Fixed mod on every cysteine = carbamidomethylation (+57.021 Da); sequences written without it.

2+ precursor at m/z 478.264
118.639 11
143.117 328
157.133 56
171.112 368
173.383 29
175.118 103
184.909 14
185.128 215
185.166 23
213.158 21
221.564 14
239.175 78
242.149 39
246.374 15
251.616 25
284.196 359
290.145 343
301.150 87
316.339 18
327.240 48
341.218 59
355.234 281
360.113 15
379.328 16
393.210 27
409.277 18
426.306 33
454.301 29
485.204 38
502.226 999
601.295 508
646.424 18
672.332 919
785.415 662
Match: AVIAVPDDR
Conf.: 0.99
Modified residues: none; Matched intensity: 94%; Backbone bonds with an ion: 6 of 8; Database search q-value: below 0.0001
Annotated peaks: y4 (502.226) | y6 (672.332) | y7 (785.415) | y5 (601.295) | b2 (171.112) | b3 (284.196) | y2 (290.145) | a2 (143.117) | b4 (355.234) | int(IA) (185.128) | y1 (175.118) | y5++ (301.150) | int(IA-CO) (157.133) | a4 (327.240) | y4-NH3 (485.204) | a5 (426.306) | b5 (454.301) | y7++ (393.210) | y4++ (251.616) | int(VI-CO) (185.166) | int(VI) (213.158)

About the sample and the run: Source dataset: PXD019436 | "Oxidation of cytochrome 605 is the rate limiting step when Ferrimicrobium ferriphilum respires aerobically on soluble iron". Species sampled: Ferrimicrobium acidiphilum DSM 19497. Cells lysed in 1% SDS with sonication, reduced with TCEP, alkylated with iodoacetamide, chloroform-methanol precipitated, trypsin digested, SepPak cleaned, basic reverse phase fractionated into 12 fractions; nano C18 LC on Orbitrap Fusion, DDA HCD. Conditions of this sample: strain: DSM 19497; material: cells. Digestion protease: trypsin. For these measurements the instrument was Orbitrap Fusion and fragmentation was done by HCD.